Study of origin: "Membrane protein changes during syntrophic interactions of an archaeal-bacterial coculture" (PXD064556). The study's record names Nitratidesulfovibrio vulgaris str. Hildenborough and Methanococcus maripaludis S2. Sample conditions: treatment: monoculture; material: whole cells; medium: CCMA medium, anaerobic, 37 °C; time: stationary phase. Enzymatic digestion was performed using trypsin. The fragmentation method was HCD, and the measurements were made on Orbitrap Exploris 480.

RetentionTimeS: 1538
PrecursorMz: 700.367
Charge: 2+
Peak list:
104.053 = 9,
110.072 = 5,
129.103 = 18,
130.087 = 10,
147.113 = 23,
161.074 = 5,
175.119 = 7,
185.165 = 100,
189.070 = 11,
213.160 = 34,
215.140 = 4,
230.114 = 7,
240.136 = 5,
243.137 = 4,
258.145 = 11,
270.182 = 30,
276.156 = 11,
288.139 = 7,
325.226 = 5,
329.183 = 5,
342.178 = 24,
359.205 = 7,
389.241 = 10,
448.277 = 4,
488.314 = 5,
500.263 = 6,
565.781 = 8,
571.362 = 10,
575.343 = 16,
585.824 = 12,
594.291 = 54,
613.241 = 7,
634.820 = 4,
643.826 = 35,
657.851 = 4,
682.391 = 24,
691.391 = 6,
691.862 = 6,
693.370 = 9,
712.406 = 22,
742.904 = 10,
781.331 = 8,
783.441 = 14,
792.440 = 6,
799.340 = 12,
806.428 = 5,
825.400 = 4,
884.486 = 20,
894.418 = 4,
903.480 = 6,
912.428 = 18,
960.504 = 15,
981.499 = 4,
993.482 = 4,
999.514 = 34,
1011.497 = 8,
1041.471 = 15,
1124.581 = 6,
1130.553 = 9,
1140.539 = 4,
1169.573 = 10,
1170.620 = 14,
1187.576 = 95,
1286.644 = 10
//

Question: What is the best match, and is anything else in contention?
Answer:
* IVGMDTAHSVLEK, 0.99

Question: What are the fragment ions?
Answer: [(147.113, "y1 +K"), (276.156, "y2 +E"), (389.241, "y3 +L"), (488.314, "y4 +V"), (575.343, "y5 +S"), (712.406, "y6 +H"), (783.441, "y7 +A"), (884.486, "y8 +T"), (999.514, "y9 +D"), (500.263, "y9^2+"), (1130.553, "y10 +M"), (565.781, "y10^2+"), (1187.576, "y11 +G"), (594.291, "y11^2+"), (1286.644, "y12 +V"), (643.826, "y12^2+"), (213.160, "b2 +IV"), (270.182, "b3 +G"), (825.400, "b8"), (912.428, "b9 +S"), (1011.497, "b10 +V"), (1124.581, "b11 +L"), (129.103, "y1-H2O"), (130.087, "y1-NH3"), (258.145, "y2-H2O"), (981.499, "y9-H2O"), (1169.573, "y11-H2O"), (634.820, "y12-H2O^2+"), (894.418, "b9-H2O"), (993.482, "b10-H2O"), (185.165, "a2"), (691.862, "precursor-NH3^2+"), (161.074, "int. GM-CO"), (189.070, "int. GM"), (215.140, "int. LE-CO"), (243.137, "int. LE"), (288.139, "int. VGM"), (104.053, "Imm-M"), (110.072, "Imm-H")]

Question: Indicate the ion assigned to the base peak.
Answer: Identity of m/z 185.165: a2 - the first 2 residues (IV), charge 1+, minus CO.

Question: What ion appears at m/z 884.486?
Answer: Ion y8 is the peak at m/z 884.486: the last 8 residues (TAHSVLEK), charge 1+.

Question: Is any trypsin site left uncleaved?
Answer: None present.

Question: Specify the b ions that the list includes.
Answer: b2, b3, b8, b9, b10 and b11.